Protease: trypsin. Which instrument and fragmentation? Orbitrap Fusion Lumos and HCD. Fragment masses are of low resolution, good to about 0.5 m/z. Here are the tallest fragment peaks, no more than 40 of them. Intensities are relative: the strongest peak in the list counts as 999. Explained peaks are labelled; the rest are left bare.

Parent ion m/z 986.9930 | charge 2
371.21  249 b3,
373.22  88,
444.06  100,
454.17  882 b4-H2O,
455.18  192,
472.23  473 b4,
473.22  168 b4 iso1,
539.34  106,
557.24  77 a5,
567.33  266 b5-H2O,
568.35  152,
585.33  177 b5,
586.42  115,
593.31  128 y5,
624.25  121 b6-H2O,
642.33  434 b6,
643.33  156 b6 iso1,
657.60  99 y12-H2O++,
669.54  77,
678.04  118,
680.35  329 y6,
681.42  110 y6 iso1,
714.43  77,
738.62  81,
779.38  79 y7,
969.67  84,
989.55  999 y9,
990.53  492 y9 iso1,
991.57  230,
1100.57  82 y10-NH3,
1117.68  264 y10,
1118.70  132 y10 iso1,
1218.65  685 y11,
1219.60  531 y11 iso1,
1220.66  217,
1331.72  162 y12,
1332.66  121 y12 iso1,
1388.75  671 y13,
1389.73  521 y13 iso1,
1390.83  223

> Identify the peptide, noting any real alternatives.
{"(pyro)-QMQTLGITQPLVSGEMTR": "99%"}

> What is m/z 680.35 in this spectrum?
The ion observed at m/z 680.35 is y6. It represents the last 6 residues (SGEMTR), charge 1+.

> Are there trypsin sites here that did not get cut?
No missed sites.